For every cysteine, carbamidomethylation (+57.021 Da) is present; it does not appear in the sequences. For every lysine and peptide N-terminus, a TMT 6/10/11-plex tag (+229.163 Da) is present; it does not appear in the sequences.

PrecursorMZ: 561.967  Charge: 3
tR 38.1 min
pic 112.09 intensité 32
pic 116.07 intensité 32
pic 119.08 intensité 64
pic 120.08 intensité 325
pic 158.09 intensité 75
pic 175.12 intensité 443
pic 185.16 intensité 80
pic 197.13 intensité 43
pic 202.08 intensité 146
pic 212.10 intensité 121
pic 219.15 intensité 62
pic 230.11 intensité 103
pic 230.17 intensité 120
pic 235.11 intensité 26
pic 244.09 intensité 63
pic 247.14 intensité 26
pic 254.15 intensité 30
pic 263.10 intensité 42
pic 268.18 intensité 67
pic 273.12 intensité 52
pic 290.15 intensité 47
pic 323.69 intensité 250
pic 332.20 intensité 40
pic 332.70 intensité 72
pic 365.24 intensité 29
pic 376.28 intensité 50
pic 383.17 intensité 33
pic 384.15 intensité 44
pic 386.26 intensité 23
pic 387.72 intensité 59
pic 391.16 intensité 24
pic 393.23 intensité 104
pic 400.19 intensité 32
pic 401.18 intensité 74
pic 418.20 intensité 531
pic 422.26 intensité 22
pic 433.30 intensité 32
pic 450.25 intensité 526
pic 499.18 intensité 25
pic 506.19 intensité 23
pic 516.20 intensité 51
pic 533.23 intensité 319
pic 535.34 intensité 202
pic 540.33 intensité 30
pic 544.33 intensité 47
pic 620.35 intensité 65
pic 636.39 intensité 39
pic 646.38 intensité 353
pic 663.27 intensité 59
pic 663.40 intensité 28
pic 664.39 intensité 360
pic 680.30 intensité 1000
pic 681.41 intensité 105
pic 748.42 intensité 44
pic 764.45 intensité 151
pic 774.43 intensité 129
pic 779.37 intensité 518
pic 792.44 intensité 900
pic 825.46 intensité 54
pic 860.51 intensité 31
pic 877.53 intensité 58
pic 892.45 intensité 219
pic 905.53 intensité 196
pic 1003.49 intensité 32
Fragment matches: 175.12 -> y1 | 290.15 -> y2 | 418.20 -> y3 | 533.23 -> y4 | 680.30 -> y5 | 779.37 -> y6 | 892.45 -> y7 | 393.23 -> b1 | 450.25 -> b2 | 664.39 -> b4 | 792.44 -> b5 | 905.53 -> b6 | 158.09 -> y1-NH3 | 273.12 -> y2-NH3 | 400.19 -> y3-H2O | 401.18 -> y3-NH3 | 516.20 -> y4-NH3 | 663.27 -> y5-NH3 | 1003.49 -> y8-NH3 | 646.38 -> b4-H2O | 774.43 -> b5-H2O | 365.24 -> a1 | 422.26 -> a2 | 535.34 -> a3 | 636.39 -> a4 | 764.45 -> a5 | 877.53 -> a6 | 212.10 -> internal TQ-H2O | 219.15 -> internal VF-CO | 230.11 -> internal TQ | 235.11 -> internal FD-CO | 244.09 -> internal DQ | 247.14 -> internal VF | 263.10 -> internal FD | 391.16 -> internal FDQ | 506.19 -> internal FDQD | 112.09 -> imm R-NH3 | 120.08 -> imm F | 230.17 -> tag ion
Leading candidate: YGITQLVFDQDR (prob. 99%)
Mods: only the fixed ones
Molecular formula: C73[13C]4H119N18[15N]O23
Theoretical neutral mass: 1682.8831 Da
Intensity explained: 83%
Bonds covered: 10 of 11
Precursor neutral mass: 1682.879 Da
Residues the ladder does not order: I3-T4

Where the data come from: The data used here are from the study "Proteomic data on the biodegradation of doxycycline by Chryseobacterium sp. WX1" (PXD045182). Sample from Chryseobacterium sp. P567. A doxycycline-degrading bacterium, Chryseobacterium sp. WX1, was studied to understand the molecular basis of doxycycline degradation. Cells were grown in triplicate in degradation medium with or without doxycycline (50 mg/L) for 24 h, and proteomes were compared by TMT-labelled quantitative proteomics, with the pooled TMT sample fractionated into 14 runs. Recorded for this sample: strain: WX1; material: cells; time: 24 h; medium: doxycycline degradation medium. Digestion was done with trypsin. Spectra were recorded on Orbitrap Exploris 480 using HCD fragmentation.